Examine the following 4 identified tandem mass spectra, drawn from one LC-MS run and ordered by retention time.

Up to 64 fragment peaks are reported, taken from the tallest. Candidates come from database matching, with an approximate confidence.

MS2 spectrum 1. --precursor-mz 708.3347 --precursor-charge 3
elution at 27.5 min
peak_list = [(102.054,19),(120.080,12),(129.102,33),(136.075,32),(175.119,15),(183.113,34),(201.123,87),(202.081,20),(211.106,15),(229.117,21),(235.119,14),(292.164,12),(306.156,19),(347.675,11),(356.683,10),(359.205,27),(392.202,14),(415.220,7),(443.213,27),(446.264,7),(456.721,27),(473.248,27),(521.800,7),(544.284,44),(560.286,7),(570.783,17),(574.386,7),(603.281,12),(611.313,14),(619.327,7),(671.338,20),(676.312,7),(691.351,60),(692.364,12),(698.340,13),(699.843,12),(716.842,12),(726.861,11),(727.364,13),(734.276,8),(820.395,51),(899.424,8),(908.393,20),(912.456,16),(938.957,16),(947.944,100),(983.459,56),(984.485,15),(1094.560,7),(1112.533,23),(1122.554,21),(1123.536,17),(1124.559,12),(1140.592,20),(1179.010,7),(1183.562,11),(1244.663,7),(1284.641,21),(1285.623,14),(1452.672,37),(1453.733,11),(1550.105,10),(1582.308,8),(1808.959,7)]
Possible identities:
1. (ac)-SVPHAHPATAEYEFANPSR | near certain, 99%
PTMs: acetylation on the N-terminus | Formula: C94H135N27O30 | Backbone bonds with an ion: 10 of 18
Fragment assignments: 175.119 = y1, 359.205 = y3, 473.248 = y4, 544.284 = y5, 691.351 = y6, 820.395 = y7, 983.459 = y8, 1452.672 = y13, 899.424 = y16(2+), 947.944 = y17(2+), 229.117 = b2, 671.338 = b6, 570.783 = b11(2+), 716.842 = b13(2+), 938.957 = y17-H2O(2+), 211.106 = b2-H2O, 1122.554 = b11-H2O, 102.054 = a1, 201.123 = a2, 235.119 = PH internal, 306.156 = PHA internal, 443.213 = PHAH internal, 120.080 = Imm-F, 136.075 = Imm-Y

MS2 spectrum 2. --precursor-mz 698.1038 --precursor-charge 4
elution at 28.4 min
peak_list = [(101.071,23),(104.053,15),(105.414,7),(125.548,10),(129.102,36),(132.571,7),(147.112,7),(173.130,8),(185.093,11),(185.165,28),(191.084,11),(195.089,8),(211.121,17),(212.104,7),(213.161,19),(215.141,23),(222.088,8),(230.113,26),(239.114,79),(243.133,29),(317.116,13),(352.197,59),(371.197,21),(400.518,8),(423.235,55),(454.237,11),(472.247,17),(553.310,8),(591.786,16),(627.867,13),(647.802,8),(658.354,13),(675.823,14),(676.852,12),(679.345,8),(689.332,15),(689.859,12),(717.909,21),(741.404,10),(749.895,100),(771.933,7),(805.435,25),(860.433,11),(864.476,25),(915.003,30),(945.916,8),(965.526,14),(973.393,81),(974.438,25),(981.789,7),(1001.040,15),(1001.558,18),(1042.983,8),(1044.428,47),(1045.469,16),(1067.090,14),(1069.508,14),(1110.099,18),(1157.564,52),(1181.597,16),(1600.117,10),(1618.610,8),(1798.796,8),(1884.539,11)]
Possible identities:
1. LEQTVSMATTTQPM(ox)TQHLHVTYKK | very likely, 90%
PTMs: oxidation on M14 | Formula: C120H197N33O39S2 | Backbone bonds with an ion: 8 of 23
Fragment assignments: 147.112 = y1, 749.895 = y12(2+), 1001.040 = y17(2+), 243.133 = b2, 371.197 = b3, 472.247 = b4, 658.354 = b6, 860.433 = b8, 129.102 = y1-H2O, 454.237 = b4-H2O, 553.310 = b5-H2O, 1045.469 = b10-NH3, 215.141 = a2, 101.071 = Imm-Q, 104.053 = Imm-M

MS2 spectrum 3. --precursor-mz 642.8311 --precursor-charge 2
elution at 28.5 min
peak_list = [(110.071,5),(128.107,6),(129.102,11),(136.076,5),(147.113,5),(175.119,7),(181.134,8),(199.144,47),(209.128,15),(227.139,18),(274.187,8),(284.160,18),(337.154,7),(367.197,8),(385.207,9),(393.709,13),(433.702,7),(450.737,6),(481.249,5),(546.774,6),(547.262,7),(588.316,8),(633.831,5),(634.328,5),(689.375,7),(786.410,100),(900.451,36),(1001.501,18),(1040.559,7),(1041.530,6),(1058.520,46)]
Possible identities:
1. (ac)-ALGTNPTNAEVR | near certain, 99%
PTMs: acetylation on the N-terminus | Formula: C53H89N17O20 | Backbone bonds with an ion: 7 of 11
Fragment assignments: 175.119 = y1, 274.187 = y2, 588.316 = y5, 786.410 = y7, 393.709 = y7(2+), 900.451 = y8, 1001.501 = y9, 1058.520 = y10, 227.139 = b2, 284.160 = b3, 385.207 = b4, 209.128 = b2-H2O, 367.197 = b4-H2O, 199.144 = a2, 633.831 = parent-H2O(2+), 634.328 = parent-H2O(2+) isotope

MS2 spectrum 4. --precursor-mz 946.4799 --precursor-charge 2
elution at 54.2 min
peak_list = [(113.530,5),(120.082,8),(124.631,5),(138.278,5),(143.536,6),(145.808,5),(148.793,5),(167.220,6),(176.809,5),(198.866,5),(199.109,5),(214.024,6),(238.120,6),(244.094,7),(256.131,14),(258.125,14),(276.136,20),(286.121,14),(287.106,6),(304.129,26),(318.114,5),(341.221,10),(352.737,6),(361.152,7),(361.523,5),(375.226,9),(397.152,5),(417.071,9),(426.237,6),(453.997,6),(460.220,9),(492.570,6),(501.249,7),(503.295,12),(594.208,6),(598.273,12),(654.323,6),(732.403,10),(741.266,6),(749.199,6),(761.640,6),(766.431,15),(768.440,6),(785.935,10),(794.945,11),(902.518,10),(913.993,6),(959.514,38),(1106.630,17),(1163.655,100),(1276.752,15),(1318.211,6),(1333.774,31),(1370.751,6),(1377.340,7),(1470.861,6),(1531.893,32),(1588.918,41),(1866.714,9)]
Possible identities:
1. (ac)-NFGPTGIGFGGLTQQVEK | very likely, 90%
PTMs: acetylation on the N-terminus | Formula: C85H130N22O27 | Backbone bonds with an ion: 5 of 17
Fragment assignments: 375.226 = y3, 732.403 = y6, 959.514 = y9, 304.129 = b2, 361.152 = b3, 286.121 = b2-H2O, 287.106 = b2-NH3, 598.273 = b6-H2O, 276.136 = a2, 238.120 = GPT-H2O internal, 256.131 = GPT internal, 426.237 = PTGIG internal, 120.082 = Imm-F

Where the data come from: Biological source: Homo sapiens. Protease used: trypsin. Tandem mass spectra were obtained by HCD.